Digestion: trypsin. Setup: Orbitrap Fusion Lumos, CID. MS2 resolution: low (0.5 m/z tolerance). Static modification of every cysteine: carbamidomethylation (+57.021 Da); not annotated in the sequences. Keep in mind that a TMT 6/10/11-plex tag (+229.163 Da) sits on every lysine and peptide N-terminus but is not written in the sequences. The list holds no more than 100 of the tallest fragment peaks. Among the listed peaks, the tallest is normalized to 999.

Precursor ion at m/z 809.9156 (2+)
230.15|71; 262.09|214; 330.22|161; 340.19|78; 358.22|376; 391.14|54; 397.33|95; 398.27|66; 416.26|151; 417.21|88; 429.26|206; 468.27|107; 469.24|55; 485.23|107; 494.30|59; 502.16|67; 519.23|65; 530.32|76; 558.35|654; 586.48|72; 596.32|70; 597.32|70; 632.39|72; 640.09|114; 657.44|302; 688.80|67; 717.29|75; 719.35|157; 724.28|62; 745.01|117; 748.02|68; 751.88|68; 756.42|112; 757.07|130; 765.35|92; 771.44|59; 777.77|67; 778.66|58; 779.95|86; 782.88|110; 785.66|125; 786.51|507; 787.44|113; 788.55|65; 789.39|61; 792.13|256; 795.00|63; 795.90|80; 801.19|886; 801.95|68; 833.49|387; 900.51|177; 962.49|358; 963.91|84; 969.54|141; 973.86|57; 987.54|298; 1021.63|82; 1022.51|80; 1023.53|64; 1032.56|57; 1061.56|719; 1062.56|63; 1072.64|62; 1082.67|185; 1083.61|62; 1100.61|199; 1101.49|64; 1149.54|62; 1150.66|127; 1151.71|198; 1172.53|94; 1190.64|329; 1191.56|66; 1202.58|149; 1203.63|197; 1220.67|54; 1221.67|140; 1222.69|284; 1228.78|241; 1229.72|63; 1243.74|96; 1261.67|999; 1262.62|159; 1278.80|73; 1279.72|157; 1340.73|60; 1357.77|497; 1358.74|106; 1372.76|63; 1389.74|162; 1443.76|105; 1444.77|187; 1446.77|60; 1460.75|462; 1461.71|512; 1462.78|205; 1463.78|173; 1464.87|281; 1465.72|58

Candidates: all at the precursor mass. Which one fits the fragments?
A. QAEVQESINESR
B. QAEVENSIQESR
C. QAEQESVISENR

Best fit: B

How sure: 99%
Peak identities: 262.09 -> y2; 330.22 -> a1; 358.22 -> b1; 391.14 -> y3; 429.26 -> b2; 519.23 -> y4; 530.32 -> a3; 558.35 -> b3; 632.39 -> y5; 657.44 -> b4; 719.35 -> y6; 786.51 -> b5; 787.44 -> b5 M+1; 801.19 -> precursor-18(2+); 833.49 -> y7; 900.51 -> b6; 962.49 -> y8; 969.54 -> b7-18; 987.54 -> b7; 1061.56 -> y9; 1062.56 -> y9 M+1; 1072.64 -> a8; 1082.67 -> b8-18; 1100.61 -> b8; 1101.49 -> b8 M+1; 1190.64 -> y10; 1191.56 -> y10 M+1; 1228.78 -> b9; 1229.72 -> b9 M+1; 1261.67 -> y11; 1262.62 -> y11 M+1; 1340.73 -> b10-17; 1357.77 -> b10; 1358.74 -> b10 M+1; 1444.77 -> b11